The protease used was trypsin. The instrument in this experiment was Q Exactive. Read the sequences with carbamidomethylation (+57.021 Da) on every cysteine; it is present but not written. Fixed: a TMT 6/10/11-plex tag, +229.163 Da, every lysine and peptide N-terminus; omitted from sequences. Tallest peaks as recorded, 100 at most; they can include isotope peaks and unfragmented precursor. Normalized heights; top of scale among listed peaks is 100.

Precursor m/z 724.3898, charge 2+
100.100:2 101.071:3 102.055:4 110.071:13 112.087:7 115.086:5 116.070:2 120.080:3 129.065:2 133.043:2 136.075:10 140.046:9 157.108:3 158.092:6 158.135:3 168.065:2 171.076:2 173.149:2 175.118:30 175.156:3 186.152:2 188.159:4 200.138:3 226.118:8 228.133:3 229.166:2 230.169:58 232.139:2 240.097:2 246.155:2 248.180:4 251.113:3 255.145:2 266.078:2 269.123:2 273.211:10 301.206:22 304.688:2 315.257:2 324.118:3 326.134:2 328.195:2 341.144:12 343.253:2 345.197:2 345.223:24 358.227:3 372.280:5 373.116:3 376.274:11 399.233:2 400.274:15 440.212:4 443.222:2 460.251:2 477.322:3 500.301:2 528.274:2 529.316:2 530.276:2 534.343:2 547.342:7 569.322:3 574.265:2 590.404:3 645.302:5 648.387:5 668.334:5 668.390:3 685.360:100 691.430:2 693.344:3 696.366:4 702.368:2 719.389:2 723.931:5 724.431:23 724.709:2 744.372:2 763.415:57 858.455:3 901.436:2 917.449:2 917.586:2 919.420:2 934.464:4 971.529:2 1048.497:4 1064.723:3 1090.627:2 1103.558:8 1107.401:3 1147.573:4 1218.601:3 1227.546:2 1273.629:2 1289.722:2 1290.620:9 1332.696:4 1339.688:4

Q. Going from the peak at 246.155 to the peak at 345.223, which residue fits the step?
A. Measured gap 99.068 versus residue mass 99.068: a match to valine (V).

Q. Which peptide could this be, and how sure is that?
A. AVFTDPQDVAR (0.99)

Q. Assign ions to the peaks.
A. y6 685.360 | tag ion 230.169 | b5 763.415 | y1 175.118 | y3 345.223 | b1 301.206 | b2 400.274 | int DPQ 341.144 | a1 273.211 | int PQ 226.118 | b8 1103.558 | Imm-R-NH3 112.087 | b3 547.342 | y1-NH3 158.092 | y6-NH3 668.334 | a2 372.280 | b4 648.387 | int PQDV 440.212 | y10 1147.573 | y9 1048.497 | Imm-F 120.080 | Imm-Q 101.071 | y1-H2O 157.108 | y2 246.155 | y4 460.251 | y8 901.436 | y4-NH3 443.222 | y3-NH3 328.195

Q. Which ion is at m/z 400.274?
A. The ion b2 gives the peak at m/z 400.274; it corresponds to the first 2 residues (AV), charge 1+.